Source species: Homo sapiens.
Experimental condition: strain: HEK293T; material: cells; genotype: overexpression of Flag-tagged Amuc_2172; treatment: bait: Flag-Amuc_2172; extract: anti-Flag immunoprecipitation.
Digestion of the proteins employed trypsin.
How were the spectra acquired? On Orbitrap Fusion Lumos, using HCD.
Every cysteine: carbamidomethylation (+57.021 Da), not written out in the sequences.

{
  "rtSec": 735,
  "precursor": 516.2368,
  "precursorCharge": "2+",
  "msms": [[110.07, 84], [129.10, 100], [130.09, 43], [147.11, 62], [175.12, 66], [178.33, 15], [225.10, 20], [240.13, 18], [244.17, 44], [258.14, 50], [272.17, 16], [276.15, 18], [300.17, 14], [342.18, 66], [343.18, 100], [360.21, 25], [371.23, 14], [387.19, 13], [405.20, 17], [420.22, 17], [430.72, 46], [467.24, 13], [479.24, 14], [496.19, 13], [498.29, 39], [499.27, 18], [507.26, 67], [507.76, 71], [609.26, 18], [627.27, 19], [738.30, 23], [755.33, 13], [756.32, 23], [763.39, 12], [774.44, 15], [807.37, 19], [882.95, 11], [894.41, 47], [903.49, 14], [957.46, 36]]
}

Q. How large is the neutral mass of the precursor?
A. 1030.459 Da. Working: subtract the proton mass 1.00728 from the m/z, then multiply by 2.

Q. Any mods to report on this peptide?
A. Nope.

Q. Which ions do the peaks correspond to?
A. 110.07: immonium H, 129.10: y1-H2O, 130.09: y1-NH3, 147.11: y1, 225.10: b2, 258.14: y2-H2O, 276.15: y2, 387.19: y3-H2O, 405.20: y3, 496.19: b5-H2O, 609.26: b6-H2O, 627.27: b6, 738.30: b7-H2O, 756.32: b7, 807.37: y7, 894.41: y8

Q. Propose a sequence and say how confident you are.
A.
  HSDSSLEEK [firm, 99%]